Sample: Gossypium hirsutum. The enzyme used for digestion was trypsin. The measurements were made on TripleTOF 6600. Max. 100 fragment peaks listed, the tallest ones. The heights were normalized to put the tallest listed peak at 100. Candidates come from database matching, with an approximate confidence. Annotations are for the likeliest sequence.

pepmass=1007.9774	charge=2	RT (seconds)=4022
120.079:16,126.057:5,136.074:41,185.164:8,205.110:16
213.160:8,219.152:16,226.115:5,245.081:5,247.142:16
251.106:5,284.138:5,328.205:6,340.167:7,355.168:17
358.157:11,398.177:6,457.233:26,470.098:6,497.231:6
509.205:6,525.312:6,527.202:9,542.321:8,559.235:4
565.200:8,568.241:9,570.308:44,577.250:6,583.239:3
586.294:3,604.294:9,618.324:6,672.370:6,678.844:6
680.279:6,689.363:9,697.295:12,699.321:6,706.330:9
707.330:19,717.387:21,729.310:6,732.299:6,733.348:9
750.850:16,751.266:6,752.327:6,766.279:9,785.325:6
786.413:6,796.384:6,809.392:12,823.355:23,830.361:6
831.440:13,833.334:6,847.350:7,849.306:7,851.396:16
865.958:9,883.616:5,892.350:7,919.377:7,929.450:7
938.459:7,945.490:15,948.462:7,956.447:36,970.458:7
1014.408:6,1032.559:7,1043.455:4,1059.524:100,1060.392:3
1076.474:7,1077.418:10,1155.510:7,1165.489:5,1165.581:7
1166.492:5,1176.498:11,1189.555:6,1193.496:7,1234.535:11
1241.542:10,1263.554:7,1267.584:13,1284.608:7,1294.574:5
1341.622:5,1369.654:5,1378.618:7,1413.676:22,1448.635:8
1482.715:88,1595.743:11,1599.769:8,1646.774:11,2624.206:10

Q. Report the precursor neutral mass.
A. By the relation M = (m/z − 1.00728) × 2, M is 2013.940 Da.

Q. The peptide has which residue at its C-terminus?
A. Serine (S).

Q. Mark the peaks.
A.
ion	m/z
y8	956.447
b2	213.160
b4	457.233
b5	570.308
b6	717.387
b7	831.440
b8	945.490
b9	1059.524
b11	1284.608
b12	1413.676
y4-H2O	497.231
y10-H2O	1166.492
b11-NH3	1267.584
b13-H2O	1482.715
b14-NH3	1646.774
a2	185.164
a5	542.321
int DE	245.081
int SY	251.106
int NPQ	340.167
int SYF	398.177
int PQESYF	752.327
imm. F	120.079
imm. Y	136.074

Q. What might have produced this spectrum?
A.
1. LVDEIFNNNPQESYFVS [99%]

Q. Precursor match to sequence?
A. The deviation from the calculated m/z of 1007.9733 is +4.1 ppm.

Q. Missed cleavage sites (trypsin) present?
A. There are none.

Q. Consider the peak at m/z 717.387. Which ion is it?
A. Assignment for m/z 717.387: b6, i.e. the first 6 residues (LVDEIF), charge 1+.